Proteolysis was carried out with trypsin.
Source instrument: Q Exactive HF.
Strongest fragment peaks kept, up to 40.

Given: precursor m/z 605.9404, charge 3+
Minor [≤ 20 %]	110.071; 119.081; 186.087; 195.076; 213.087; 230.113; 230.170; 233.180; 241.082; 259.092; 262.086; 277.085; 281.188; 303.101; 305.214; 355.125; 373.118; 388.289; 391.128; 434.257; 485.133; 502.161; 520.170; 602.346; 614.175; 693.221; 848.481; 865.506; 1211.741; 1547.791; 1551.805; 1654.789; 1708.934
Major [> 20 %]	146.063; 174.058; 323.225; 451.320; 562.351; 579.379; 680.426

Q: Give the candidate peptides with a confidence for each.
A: (+42.01)-MEENM(+15.99)EEGQTQK(+304.21) 99%

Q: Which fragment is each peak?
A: a1 = 146.06, b1 = 174.06, internal-GQ = 186.09, internal-QT = 230.11, internal-EE-H2O = 241.08, internal-EE = 259.09, internal-NM(+15.99) = 262.09, internal-M(+15.99)E = 277.09, b2 = 303.10, intact tag = 305.21, internal-ENM(+15.99)-H2O = 373.12, internal-ENM(+15.99) = 391.13, y1 = 451.32, internal-EENM(+15.99) = 520.17, y2-NH3 = 562.35, y2 = 579.38, y3 = 680.43, b5 = 693.22, y5-NH3 = 848.48, y5 = 865.51

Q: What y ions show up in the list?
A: y1, y2, y3 and y5.

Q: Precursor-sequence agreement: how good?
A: Computed m/z 605.9402, giving +0.4 ppm error.